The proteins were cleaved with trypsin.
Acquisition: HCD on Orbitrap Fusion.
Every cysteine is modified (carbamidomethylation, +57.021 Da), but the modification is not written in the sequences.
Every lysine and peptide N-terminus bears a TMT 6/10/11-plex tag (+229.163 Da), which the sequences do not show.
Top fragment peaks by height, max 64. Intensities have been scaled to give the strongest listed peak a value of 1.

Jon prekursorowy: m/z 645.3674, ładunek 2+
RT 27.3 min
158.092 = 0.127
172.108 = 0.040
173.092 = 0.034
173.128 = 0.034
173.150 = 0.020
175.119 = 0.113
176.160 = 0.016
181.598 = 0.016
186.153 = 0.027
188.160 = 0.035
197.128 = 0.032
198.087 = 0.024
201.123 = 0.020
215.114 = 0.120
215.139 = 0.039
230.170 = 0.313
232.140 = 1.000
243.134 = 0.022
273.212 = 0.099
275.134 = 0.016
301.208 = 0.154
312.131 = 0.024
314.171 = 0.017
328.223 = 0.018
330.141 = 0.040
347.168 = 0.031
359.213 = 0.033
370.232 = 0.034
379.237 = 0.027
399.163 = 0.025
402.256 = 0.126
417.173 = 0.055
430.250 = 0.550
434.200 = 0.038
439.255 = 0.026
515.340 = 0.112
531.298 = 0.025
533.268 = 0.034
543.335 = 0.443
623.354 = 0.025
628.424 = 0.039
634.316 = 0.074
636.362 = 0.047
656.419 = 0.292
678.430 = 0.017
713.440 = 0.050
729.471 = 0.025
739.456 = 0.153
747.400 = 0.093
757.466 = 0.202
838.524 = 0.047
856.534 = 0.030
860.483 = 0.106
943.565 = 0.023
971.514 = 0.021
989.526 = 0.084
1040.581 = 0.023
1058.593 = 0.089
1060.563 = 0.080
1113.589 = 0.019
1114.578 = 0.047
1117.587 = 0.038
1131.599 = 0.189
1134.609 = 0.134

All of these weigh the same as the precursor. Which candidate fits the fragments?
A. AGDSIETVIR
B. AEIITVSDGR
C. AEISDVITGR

Answer B: AEIITVSDGR. Matched ions (b and y): 3 for A, 17 for B and 9 for C.

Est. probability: 99%
Fragment ions: y2 at 232.14; b2 at 430.25; b3 at 543.34; tag ion at 230.17; b4 at 656.42; b5 at 757.47; b1 at 301.21; b5-18 at 739.46; y1-17 at 158.09; a2 at 402.26; y2-17 at 215.11; y1 at 175.12; a3 at 515.34; y8 at 860.48; a1 at 273.21; y7 at 747.40; b8 at 1058.59; y9 at 989.53; y6 at 634.32; y4-17 at 417.17; b6-18 at 838.52; prec-18^2 at 636.36; y3-17 at 330.14; internal IT at 215.14; a4 at 628.42; y4 at 434.20; internal TV-28 at 173.13; y5 at 533.27; internal IT-18 at 197.13; y3 at 347.17; b6 at 856.53; a5 at 729.47; b7 at 943.57; b8-18 at 1040.58; internal EI at 243.13; y9-18 at 971.51; internal TV at 201.12; internal IIT at 328.22